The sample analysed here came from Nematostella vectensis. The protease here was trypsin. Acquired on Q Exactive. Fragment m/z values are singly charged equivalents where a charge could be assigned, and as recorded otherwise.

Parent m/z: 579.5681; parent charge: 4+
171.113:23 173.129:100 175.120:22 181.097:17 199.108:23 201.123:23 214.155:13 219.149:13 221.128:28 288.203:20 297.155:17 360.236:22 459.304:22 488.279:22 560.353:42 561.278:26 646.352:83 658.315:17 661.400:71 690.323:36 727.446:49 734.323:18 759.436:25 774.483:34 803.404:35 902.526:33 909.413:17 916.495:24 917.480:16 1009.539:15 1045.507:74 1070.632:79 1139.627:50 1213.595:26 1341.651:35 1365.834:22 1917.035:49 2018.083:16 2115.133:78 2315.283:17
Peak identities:
175.120,y1 +R
360.236,y3 +GK
459.304,y4 +V
560.353,y5 +T
661.400,y6 +T
774.483,y7 +L
1070.632,y10 +PAQ
1917.035,y17
2018.083,y18 +T
1009.539,y18++
2115.133,y19 +P
201.123,b2 +SL
173.129,a2
171.113,internal-LG
181.097,internal-PT-H2O
199.108,internal-PT
297.155,internal-QPA
Interpretation: SLPTLGFTHYQPAQLTTVGKR (99%)
Modified residues: none | Elemental formula: C105H167N29O30 | Calculated mass: 2314.2434 Da | Error: -0.0 ppm | Share of listed intensity explained: 48% | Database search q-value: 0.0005 | Precursor neutral mass: 2314.243 Da | Residues the ladder does not order: S1-L2, L5-Q11, P12-Q14, G19-K20